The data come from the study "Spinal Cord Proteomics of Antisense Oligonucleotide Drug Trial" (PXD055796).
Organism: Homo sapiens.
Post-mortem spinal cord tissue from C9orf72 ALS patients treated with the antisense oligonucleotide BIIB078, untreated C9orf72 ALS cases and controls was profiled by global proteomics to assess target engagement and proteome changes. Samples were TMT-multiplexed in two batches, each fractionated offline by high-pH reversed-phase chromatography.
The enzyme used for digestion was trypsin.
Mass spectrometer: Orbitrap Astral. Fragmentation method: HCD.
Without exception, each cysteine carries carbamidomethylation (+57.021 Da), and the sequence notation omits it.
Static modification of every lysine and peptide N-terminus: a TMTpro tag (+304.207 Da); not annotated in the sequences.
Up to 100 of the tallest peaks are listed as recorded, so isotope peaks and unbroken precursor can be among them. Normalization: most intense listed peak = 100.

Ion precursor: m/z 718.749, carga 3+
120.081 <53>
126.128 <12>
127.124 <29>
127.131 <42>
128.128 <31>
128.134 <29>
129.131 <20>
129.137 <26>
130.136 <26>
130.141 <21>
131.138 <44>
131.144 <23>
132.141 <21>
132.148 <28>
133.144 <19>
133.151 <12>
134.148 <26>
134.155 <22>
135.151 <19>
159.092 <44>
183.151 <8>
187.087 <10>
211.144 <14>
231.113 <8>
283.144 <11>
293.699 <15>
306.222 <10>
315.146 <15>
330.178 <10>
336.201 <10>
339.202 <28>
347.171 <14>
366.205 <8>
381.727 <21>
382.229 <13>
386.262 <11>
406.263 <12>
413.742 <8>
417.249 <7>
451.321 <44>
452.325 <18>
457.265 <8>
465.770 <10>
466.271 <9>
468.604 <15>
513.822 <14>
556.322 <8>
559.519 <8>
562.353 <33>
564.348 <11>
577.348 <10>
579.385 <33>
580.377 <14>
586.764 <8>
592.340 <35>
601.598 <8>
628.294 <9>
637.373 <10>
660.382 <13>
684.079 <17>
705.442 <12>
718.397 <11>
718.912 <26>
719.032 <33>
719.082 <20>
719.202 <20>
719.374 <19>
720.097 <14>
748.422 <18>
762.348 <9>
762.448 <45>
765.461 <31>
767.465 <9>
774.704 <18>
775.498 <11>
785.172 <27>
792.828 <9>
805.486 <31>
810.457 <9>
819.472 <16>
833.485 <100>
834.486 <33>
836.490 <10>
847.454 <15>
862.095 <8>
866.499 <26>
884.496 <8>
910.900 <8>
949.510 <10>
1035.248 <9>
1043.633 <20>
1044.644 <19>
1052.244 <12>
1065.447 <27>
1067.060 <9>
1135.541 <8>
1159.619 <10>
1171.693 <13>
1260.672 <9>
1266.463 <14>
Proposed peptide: TWLGAPIQFAWQK 0.99
Calculated monoisotopic mass: 2153.2283 Da
Bonds covered: 11 of 12
Protein match: WD repeat-containing protein 19 (WDR19, Q8NEZ3)
Position in protein: 11-23
Taxon: Homo sapiens
Peak labels: {"451.321": "y1", "579.385": "y2", "765.461": "y3", "836.490": "y4", "556.322": "y6++", "406.263": "b1", "592.340": "b2", "705.442": "b3", "762.448": "b4", "833.485": "b5", "1043.633": "b7", "1171.693": "b8", "562.353": "y2-NH3", "748.422": "y3-NH3", "819.472": "y4-NH3", "866.499": "y12-NH3++", "564.348": "a2", "339.202": "internal PIQ", "347.171": "internal QFA", "120.081": "Imm-F", "159.092": "Imm-W", "126.128": "tag reporter", "127.124": "tag reporter", "127.131": "tag reporter", "128.128": "tag reporter", "128.134": "tag reporter", "129.131": "tag reporter", "129.137": "tag reporter", "130.136": "tag reporter", "130.141": "tag reporter", "131.138": "tag reporter", "131.144": "tag reporter", "132.141": "tag reporter", "132.148": "tag reporter", "133.144": "tag reporter", "133.151": "tag reporter", "134.148": "tag reporter", "134.155": "tag reporter", "135.151": "tag reporter", "452.325": "y1 13C", "834.486": "b5 13C", "1044.644": "b7 13C"}